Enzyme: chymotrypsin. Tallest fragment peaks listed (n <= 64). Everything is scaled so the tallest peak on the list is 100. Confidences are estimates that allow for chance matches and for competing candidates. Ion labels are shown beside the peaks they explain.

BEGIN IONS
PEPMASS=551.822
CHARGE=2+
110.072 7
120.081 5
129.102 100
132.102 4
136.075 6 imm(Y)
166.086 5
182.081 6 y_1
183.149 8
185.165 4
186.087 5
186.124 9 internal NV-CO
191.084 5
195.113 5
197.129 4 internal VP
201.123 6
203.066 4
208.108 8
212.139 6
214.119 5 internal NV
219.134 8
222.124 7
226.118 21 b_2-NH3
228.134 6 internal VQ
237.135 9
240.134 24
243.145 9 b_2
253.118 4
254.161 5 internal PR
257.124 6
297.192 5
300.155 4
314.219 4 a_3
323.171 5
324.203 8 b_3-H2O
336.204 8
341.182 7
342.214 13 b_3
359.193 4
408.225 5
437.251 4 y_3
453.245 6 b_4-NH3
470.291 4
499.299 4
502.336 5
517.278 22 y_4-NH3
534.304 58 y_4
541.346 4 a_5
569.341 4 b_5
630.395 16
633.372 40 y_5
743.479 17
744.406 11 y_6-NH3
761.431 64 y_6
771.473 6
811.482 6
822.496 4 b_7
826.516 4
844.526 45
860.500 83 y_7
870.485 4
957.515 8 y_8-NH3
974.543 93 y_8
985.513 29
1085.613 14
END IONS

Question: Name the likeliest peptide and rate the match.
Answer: KNVQVPRVY
How sure: confident

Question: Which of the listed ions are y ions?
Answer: y1, y3, y4, y5, y6, y7 and y8.

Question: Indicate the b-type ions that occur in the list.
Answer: b2, b3, b5 and b7.

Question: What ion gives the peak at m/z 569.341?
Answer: m/z 569.341 = b_5; the first 5 residues (KNVQV), charge 1+.